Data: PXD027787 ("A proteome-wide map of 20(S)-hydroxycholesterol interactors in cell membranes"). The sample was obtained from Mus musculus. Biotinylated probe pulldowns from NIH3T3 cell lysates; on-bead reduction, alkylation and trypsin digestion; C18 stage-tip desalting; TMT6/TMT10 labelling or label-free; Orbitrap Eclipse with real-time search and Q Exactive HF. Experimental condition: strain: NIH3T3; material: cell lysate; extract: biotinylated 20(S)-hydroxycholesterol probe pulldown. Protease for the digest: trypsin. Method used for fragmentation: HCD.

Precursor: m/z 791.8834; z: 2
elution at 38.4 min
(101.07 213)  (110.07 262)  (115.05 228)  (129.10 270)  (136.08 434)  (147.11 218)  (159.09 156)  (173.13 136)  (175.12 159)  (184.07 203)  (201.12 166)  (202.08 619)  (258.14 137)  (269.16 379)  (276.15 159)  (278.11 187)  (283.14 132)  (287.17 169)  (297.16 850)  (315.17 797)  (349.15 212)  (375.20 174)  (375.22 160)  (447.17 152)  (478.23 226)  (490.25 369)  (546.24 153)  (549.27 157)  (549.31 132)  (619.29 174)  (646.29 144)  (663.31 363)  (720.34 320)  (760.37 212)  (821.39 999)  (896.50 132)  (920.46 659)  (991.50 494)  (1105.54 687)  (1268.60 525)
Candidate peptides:
  [+43.0058]-ASLYNAVTTEDVEK: 85%
  something else: 15%
PTMs: carbamylation on the N-terminus
Chemical formula: C67H107N17O27
Calculated monoisotopic mass: 1581.7522 Da
Mass error: +0.0 ppm
Share of listed intensity explained: 82%
Protein: Phosphoserine aminotransferase (Psat1, Q99K85)
Protein positions: 343-356
Species: Mus musculus
Observed mass: 1581.752 Da
Order not fixed by the main ion series: none
Peak labels:
(101.07 213)(?)  (110.07 262)(?)  (115.05 228)(b1)  (129.10 270)(y1-H2O)  (136.08 434)(immonium Y)  (147.11 218)(y1)  (159.09 156)(?)  (173.13 136)(int. SL-CO)  (175.12 159)(?)  (184.07 203)(b2-H2O)  (201.12 166)(int. SL)  (202.08 619)(b2)  (258.14 137)(y2-H2O)  (269.16 379)(?)  (276.15 159)(y2)  (278.11 187)(int. YN)  (283.14 132)(?)  (287.17 169)(a3)  (297.16 850)(b3-H2O)  (315.17 797)(b3)  (349.15 212)(int. YNA)  (375.20 174)(?)  (375.22 160)(y3)  (447.17 152)(int. TTED)  (478.23 226)(b4)  (490.25 369)(y4)  (546.24 153)(?)  (549.27 157)(?)  (549.31 132)(?)  (619.29 174)(y5)  (646.29 144)(b6-NH3)  (663.31 363)(b6)  (720.34 320)(y6)  (760.37 212)(?)  (821.39 999)(y7)  (896.50 132)(?)  (920.46 659)(y8)  (991.50 494)(y9)  (1105.54 687)(y10)  (1268.60 525)(y11)